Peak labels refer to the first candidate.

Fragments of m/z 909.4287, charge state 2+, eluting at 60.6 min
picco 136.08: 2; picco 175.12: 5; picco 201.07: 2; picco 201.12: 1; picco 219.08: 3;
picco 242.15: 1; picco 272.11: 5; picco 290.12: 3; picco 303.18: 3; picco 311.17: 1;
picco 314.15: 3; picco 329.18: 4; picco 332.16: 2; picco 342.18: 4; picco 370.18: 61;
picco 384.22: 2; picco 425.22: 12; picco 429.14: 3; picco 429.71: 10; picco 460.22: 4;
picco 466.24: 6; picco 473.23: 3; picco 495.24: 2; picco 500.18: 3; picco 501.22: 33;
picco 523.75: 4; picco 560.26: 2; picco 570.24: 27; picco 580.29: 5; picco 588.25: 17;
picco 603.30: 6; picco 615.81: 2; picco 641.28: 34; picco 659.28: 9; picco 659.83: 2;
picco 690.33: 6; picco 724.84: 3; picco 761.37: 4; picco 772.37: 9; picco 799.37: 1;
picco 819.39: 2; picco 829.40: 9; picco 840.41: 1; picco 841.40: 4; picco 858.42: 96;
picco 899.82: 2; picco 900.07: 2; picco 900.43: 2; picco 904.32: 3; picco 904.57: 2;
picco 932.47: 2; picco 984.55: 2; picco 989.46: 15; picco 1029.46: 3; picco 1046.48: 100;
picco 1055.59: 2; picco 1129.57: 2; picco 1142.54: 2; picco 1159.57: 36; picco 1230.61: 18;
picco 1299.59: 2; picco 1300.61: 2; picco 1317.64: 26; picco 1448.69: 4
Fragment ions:
- y1+ +R, 175.12
- y2+ +Q, 303.18
- y3+ +Y, 466.24
- y4+ +H, 603.30
- y5+ +S, 690.33
- y6+ +A, 761.37
- y7+ +P, 858.42
- y8+ +M, 989.46
- y8++, 495.24
- y9+ +G, 1046.48
- y9++, 523.75
- y10+ +I, 1159.57
- y10++, 580.29
- y11+ +A, 1230.61
- y11++, 615.81
- y12+ +S, 1317.64
- y13+ +M, 1448.69
- y13++, 724.84
- b3+ +C(+39.99)LL, 370.18
- b4+ +M, 501.22
- b5+ +S, 588.25
- b7+ +AI, 772.37
- b8+ +G, 829.40
- y7-H2O+, 840.41
- y7-NH3+, 841.40
- y9-NH3+, 1029.46
- y10-NH3+, 1142.54
- y12-NH3+, 1300.61
- b5-H2O+, 570.24
- b6-H2O+, 641.28
- a3+, 342.18
- a4+, 473.23
- a5+, 560.26
- precursor-H2O++, 900.43
- MS-H2O internal, 201.07
- MS internal, 219.08
- AIG internal, 242.15
- MSA-H2O internal, 272.11
- MSA internal, 290.12
- LMS-H2O internal, 314.15
- SAIG internal, 329.18
- LMS internal, 332.16
- immonium Y, 136.08
Best match: C(+39.99)LLMSAIGMPASHYQR (leaning, 70%); alternatively none of these (doubtful, 30%)

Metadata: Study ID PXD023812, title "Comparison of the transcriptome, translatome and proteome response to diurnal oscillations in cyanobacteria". organism=Synechocystis sp. PCC 6803 substr. GT-I. Sample conditions: strain: PCC 6803 substrain GT-I; material: cells; medium: BG-11; setting: turbidostat photobioreactor, artificial day-night light regime, 7% CO2. The digestion used trypsin. Spectra from Q Exactive HF, fragmentation method HCD.